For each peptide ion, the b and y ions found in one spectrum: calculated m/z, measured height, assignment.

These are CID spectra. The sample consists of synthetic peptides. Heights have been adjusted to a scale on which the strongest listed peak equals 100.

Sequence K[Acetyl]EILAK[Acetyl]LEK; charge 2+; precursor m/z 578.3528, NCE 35
mz: 276.155, abundance: 7, ann: y2;
mz: 299.184, abundance: 1, ann: b5(2+);
mz: 300.155, abundance: 33, ann: b2;
mz: 389.239, abundance: 13, ann: y3;
mz: 413.239, abundance: 43, ann: b3;
mz: 428.779, abundance: 1, ann: y7(2+);
mz: 440.779, abundance: 2, ann: b7(2+);
mz: 493.300, abundance: 5, ann: y8(2+);
mz: 505.300, abundance: 2, ann: b8(2+);
mz: 526.324, abundance: 13, ann: b4;
mz: 559.345, abundance: 21, ann: y4;
mz: 597.361, abundance: 6, ann: b5;
mz: 630.382, abundance: 46, ann: y5;
mz: 743.466, abundance: 70, ann: y6;
mz: 767.466, abundance: 10, ann: b6;
mz: 856.550, abundance: 100, ann: y7;
mz: 880.550, abundance: 7, ann: b7;
mz: 985.593, abundance: 9, ann: y8;
mz: 1009.593, abundance: 16, ann: b8

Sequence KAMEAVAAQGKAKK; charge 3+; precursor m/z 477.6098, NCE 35
mz: 147.113, abundance: 4, ann: y1;
mz: 200.139, abundance: 2, ann: b2;
mz: 315.668, abundance: 1, ann: b6(2+);
mz: 330.214, abundance: 3, ann: y6(2+);
mz: 346.245, abundance: 2, ann: y3;
mz: 351.186, abundance: 2, ann: b7(2+);
mz: 365.732, abundance: 5, ann: y7(2+);
mz: 386.705, abundance: 2, ann: b8(2+);
mz: 401.251, abundance: 5, ann: y8(2+);
mz: 450.734, abundance: 7, ann: b9(2+);
mz: 460.222, abundance: 10, ann: b4;
mz: 486.303, abundance: 9, ann: y10(2+);
mz: 531.260, abundance: 11, ann: b5;
mz: 543.292, abundance: 1, ann: b11(2+);
mz: 550.825, abundance: 8, ann: y11(2+);
mz: 578.811, abundance: 11, ann: b12(2+);
mz: 616.345, abundance: 21, ann: y12(2+);
mz: 630.328, abundance: 6, ann: b6;
mz: 642.858, abundance: 63, ann: b13(2+);
mz: 651.864, abundance: 100, ann: y13(2+);
mz: 659.420, abundance: 4, ann: y6;
mz: 701.365, abundance: 6, ann: b7;
mz: 730.457, abundance: 2, ann: y7;
mz: 772.402, abundance: 3, ann: b8;
mz: 801.494, abundance: 4, ann: y8;
mz: 900.562, abundance: 1, ann: y9;
mz: 1156.614, abundance: 1, ann: b12

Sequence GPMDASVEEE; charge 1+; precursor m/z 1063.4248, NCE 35
mz: 401.149, abundance: 25, ann: b4;
mz: 406.146, abundance: 3, ann: y3;
mz: 472.186, abundance: 21, ann: b5;
mz: 505.214, abundance: 2, ann: y4;
mz: 559.218, abundance: 13, ann: b6;
mz: 592.246, abundance: 10, ann: y5;
mz: 658.286, abundance: 50, ann: b7;
mz: 663.283, abundance: 12, ann: y6;
mz: 778.310, abundance: 11, ann: y7;
mz: 787.329, abundance: 54, ann: b8;
mz: 909.351, abundance: 3, ann: y8;
mz: 916.372, abundance: 100, ann: b9;
mz: 1006.403, abundance: 3, ann: y9

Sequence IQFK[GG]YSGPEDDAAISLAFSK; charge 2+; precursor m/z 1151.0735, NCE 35
mz: 381.213, abundance: 14, ann: y3;
mz: 389.218, abundance: 4, ann: b3;
mz: 452.250, abundance: 12, ann: y4;
mz: 565.334, abundance: 14, ann: y5;
mz: 569.293, abundance: 3, ann: y11(2+);
mz: 631.356, abundance: 15, ann: b4;
mz: 640.301, abundance: 18, ann: b10(2+);
mz: 652.366, abundance: 65, ann: y6;
mz: 682.341, abundance: 1, ann: y13(2+);
mz: 697.815, abundance: 8, ann: b11(2+);
mz: 710.851, abundance: 2, ann: y14(2+);
mz: 765.451, abundance: 26, ann: y7;
mz: 768.852, abundance: 3, ann: b13(2+);
mz: 794.420, abundance: 33, ann: b5;
mz: 835.899, abundance: 1, ann: y16(2+);
mz: 836.488, abundance: 18, ann: y8;
mz: 868.910, abundance: 3, ann: b15(2+);
mz: 881.452, abundance: 22, ann: b6;
mz: 907.525, abundance: 19, ann: y9;
mz: 925.452, abundance: 3, ann: b16(2+);
mz: 938.473, abundance: 17, ann: b7;
mz: 956.968, abundance: 16, ann: y17(2+);
mz: 1022.552, abundance: 33, ann: y10;
mz: 1030.502, abundance: 100, ann: y18(2+);
mz: 1034.505, abundance: 2, ann: b18(2+);
mz: 1035.526, abundance: 3, ann: b8;
mz: 1078.021, abundance: 4, ann: b19(2+);
mz: 1094.531, abundance: 37, ann: y19(2+);
mz: 1137.579, abundance: 14, ann: y11;
mz: 1164.568, abundance: 2, ann: b9;
mz: 1266.621, abundance: 2, ann: y12;
mz: 1279.595, abundance: 12, ann: b10;
mz: 1363.674, abundance: 48, ann: y13;
mz: 1394.622, abundance: 12, ann: b11;
mz: 1420.695, abundance: 76, ann: y14;
mz: 1465.659, abundance: 10, ann: b12;
mz: 1507.728, abundance: 91, ann: y15;
mz: 1536.697, abundance: 16, ann: b13;
mz: 1649.781, abundance: 40, ann: b14;
mz: 1670.791, abundance: 63, ann: y16;
mz: 1736.813, abundance: 12, ann: b15;
mz: 1849.897, abundance: 15, ann: b16;
mz: 1912.929, abundance: 4, ann: y17;
mz: 1920.934, abundance: 12, ann: b17

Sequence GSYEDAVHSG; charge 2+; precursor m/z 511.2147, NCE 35
mz: 163.071, abundance: 6, ann: y2;
mz: 293.135, abundance: 11, ann: y6(2+);
mz: 300.130, abundance: 100, ann: y3;
mz: 308.124, abundance: 7, ann: b3;
mz: 357.656, abundance: 3, ann: y7(2+);
mz: 399.199, abundance: 27, ann: y4;
mz: 430.183, abundance: 14, ann: b8(2+);
mz: 437.167, abundance: 30, ann: b4;
mz: 439.188, abundance: 81, ann: y8(2+);
mz: 470.236, abundance: 29, ann: y5;
mz: 473.699, abundance: 18, ann: b9(2+);
mz: 482.704, abundance: 10, ann: y9(2+);
mz: 552.194, abundance: 15, ann: b5;
mz: 585.263, abundance: 61, ann: y6;
mz: 623.231, abundance: 21, ann: b6;
mz: 714.305, abundance: 50, ann: y7;
mz: 722.299, abundance: 82, ann: b7;
mz: 859.358, abundance: 27, ann: b8;
mz: 877.369, abundance: 14, ann: y8

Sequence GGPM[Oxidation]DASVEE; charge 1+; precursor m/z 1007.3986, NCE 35
mz: 359.138, abundance: 7, ann: b4;
mz: 463.203, abundance: 7, ann: y4;
mz: 474.165, abundance: 18, ann: b5;
mz: 534.241, abundance: 2, ann: y5;
mz: 545.202, abundance: 26, ann: b6;
mz: 632.234, abundance: 22, ann: b7;
mz: 649.268, abundance: 21, ann: y6;
mz: 731.303, abundance: 100, ann: b8;
mz: 796.303, abundance: 12, ann: y7;
mz: 860.345, abundance: 93, ann: b9;
mz: 893.356, abundance: 44, ann: y8;
mz: 950.377, abundance: 3, ann: y9

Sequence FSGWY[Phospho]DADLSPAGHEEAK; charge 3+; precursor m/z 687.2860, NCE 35
mz: 218.150, abundance: 5, ann: y2;
mz: 235.108, abundance: 5, ann: b2;
mz: 335.661, abundance: 1, ann: y6(2+);
mz: 347.193, abundance: 1, ann: y3;
mz: 371.180, abundance: 2, ann: y7(2+);
mz: 419.706, abundance: 49, ann: y8(2+);
mz: 463.222, abundance: 16, ann: y9(2+);
mz: 476.235, abundance: 2, ann: y4;
mz: 478.208, abundance: 3, ann: b4;
mz: 519.764, abundance: 19, ann: y10(2+);
mz: 577.278, abundance: 5, ann: y11(2+);
mz: 612.796, abundance: 11, ann: y12(2+);
mz: 613.294, abundance: 14, ann: y5;
mz: 670.315, abundance: 31, ann: y6;
mz: 721.238, abundance: 3, ann: b5;
mz: 741.353, abundance: 6, ann: y7;
mz: 791.825, abundance: 35, ann: y14(2+);
mz: 792.811, abundance: 11, ann: b14(2+);
mz: 836.265, abundance: 5, ann: b6;
mz: 838.405, abundance: 48, ann: y8;
mz: 857.333, abundance: 5, ann: b15(2+);
mz: 884.864, abundance: 20, ann: y15(2+);
mz: 907.302, abundance: 5, ann: b7;
mz: 913.375, abundance: 100, ann: y16(2+);
mz: 921.854, abundance: 26, ann: b16(2+);
mz: 925.437, abundance: 13, ann: y9;
mz: 956.891, abundance: 11, ann: y17(2+);
mz: 957.373, abundance: 25, ann: b17(2+);
mz: 1022.329, abundance: 26, ann: b8;
mz: 1038.521, abundance: 4, ann: y10;
mz: 1135.413, abundance: 6, ann: b9;
mz: 1153.548, abundance: 1, ann: y11;
mz: 1222.445, abundance: 5, ann: b10;
mz: 1224.585, abundance: 1, ann: y12

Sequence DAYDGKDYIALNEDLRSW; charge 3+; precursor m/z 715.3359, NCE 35
mz: 292.129, abundance: 34, ann: y2;
mz: 448.230, abundance: 48, ann: y3;
mz: 460.217, abundance: 14, ann: y7(2+);
mz: 465.162, abundance: 7, ann: b4;
mz: 516.759, abundance: 10, ann: y8(2+);
mz: 521.230, abundance: 7, ann: b9(2+);
mz: 522.183, abundance: 10, ann: b5;
mz: 552.278, abundance: 14, ann: y9(2+);
mz: 556.748, abundance: 28, ann: b10(2+);
mz: 561.314, abundance: 24, ann: y4;
mz: 608.820, abundance: 7, ann: y10(2+);
mz: 613.290, abundance: 24, ann: b11(2+);
mz: 650.278, abundance: 17, ann: b6;
mz: 670.312, abundance: 31, ann: b12(2+);
mz: 676.341, abundance: 90, ann: y5;
mz: 690.351, abundance: 17, ann: y11(2+);
mz: 734.833, abundance: 38, ann: b13(2+);
mz: 747.865, abundance: 7, ann: y12(2+);
mz: 792.347, abundance: 24, ann: b14(2+);
mz: 805.384, abundance: 28, ann: y6;
mz: 811.912, abundance: 3, ann: y13(2+);
mz: 840.423, abundance: 14, ann: y14(2+);
mz: 848.889, abundance: 41, ann: b15(2+);
mz: 897.936, abundance: 10, ann: y15(2+);
mz: 919.427, abundance: 62, ann: y7;
mz: 928.368, abundance: 100, ann: b8;
mz: 979.468, abundance: 14, ann: y16(2+);
mz: 1014.987, abundance: 17, ann: y17(2+);
mz: 1032.511, abundance: 7, ann: y8;
mz: 1041.452, abundance: 24, ann: b9;
mz: 1103.548, abundance: 7, ann: y9;
mz: 1112.490, abundance: 41, ann: b10;
mz: 1225.573, abundance: 10, ann: b11

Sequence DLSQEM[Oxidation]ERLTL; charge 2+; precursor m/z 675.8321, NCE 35
mz: 229.118, abundance: 2, ann: b2;
mz: 233.150, abundance: 9, ann: y2;
mz: 316.150, abundance: 2, ann: b3;
mz: 346.234, abundance: 2, ann: y3;
mz: 444.209, abundance: 1, ann: b4;
mz: 502.335, abundance: 6, ann: y4;
mz: 503.219, abundance: 6, ann: b8(2+);
mz: 518.261, abundance: 2, ann: y8(2+);
mz: 559.761, abundance: 15, ann: b9(2+);
mz: 561.777, abundance: 32, ann: y9(2+);
mz: 573.251, abundance: 2, ann: b5;
mz: 610.285, abundance: 100, ann: b10(2+);
mz: 618.319, abundance: 2, ann: y10(2+);
mz: 631.377, abundance: 5, ann: y5;
mz: 720.287, abundance: 2, ann: b6;
mz: 778.413, abundance: 5, ann: y6;
mz: 849.329, abundance: 4, ann: b7;
mz: 907.455, abundance: 7, ann: y7;
mz: 1005.431, abundance: 10, ann: b8;
mz: 1035.514, abundance: 2, ann: y8;
mz: 1118.515, abundance: 28, ann: b9;
mz: 1122.546, abundance: 4, ann: y9;
mz: 1219.562, abundance: 1, ann: b10

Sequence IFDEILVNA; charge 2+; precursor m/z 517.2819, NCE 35
mz: 204.098, abundance: 27, ann: y2;
mz: 261.160, abundance: 21, ann: b2;
mz: 303.166, abundance: 24, ann: y3;
mz: 376.187, abundance: 3, ann: b3;
mz: 416.250, abundance: 100, ann: y4;
mz: 505.229, abundance: 21, ann: b4;
mz: 529.334, abundance: 13, ann: y5;
mz: 618.313, abundance: 63, ann: b5;
mz: 658.377, abundance: 3, ann: y6;
mz: 731.397, abundance: 56, ann: b6;
mz: 773.404, abundance: 18, ann: y7;
mz: 830.466, abundance: 76, ann: b7;
mz: 944.509, abundance: 8, ann: b8